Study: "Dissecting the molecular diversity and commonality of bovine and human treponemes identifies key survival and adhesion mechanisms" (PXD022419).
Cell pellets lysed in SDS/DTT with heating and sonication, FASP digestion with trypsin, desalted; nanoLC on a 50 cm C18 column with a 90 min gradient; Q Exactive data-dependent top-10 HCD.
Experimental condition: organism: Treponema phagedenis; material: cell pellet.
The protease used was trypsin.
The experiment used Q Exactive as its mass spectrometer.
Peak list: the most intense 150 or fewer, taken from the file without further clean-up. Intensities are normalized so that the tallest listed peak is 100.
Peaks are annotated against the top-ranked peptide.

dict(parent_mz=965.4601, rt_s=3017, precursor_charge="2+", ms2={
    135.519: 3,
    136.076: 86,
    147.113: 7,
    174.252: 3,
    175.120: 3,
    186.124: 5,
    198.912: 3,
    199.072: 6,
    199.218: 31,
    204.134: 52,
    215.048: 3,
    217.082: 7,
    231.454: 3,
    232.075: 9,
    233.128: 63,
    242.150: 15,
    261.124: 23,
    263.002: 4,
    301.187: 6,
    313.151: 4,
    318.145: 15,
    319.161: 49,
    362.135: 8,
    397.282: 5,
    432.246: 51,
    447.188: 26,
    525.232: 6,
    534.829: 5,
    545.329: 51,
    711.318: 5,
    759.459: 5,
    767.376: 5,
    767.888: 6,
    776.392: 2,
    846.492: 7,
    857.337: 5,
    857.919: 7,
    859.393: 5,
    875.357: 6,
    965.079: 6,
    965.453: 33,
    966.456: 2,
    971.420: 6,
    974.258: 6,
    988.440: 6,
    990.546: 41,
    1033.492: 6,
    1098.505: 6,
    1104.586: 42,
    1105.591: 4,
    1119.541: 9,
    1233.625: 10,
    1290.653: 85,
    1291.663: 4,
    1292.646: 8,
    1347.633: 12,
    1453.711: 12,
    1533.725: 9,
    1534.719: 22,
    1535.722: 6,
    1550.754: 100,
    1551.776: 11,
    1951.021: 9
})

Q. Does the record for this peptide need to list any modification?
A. None to report.

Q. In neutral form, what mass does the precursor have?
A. 1928.906 Da = 2 × (m/z − 1.00728).

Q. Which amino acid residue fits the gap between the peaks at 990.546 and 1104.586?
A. The interval measures 114.040 and matches asparagine (N), residue mass 114.043.

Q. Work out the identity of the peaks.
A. 147.113 is y1 +K, 204.134 is y2 +G, 319.161 is y3 +D, 432.246 is y4 +L, 545.329 is y5 +I, 759.459 is y7 +TI, 846.492 is y8 +S, 990.546 is y10 +GS, 1104.586 is y11 +N, 1233.625 is y12 +E, 1290.653 is y13 +G, 1453.711 is y14 +Y, 1550.754 is y15 +P, 217.082 is b2 +ES, 186.124 is y2-H2O, 1533.725 is y15-NH3, 767.376 is y15-NH3 2+, 199.072 is b2-H2O, 362.135 is b3-H2O, 965.453 is parent 2+, 233.128 is int(YP-CO), 261.124 is int(YP), 318.145 is int(PYG), 447.188 is int(PYGE), 136.076 is Y immonium, 1105.591 is y11 13C, 1291.663 is y13 13C

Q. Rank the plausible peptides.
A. {"ESYPYGENGSSTIILDGK": 0.99}

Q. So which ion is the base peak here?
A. What appears at m/z 1550.754 is y15, namely the last 15 residues (PYGENGSSTIILDGK), charge 1+.

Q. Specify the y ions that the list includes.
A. y1, y2, y3, y4, y5, y7, y8, y10, y11, y12, y13, y14 and y15.

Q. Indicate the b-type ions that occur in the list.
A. b2.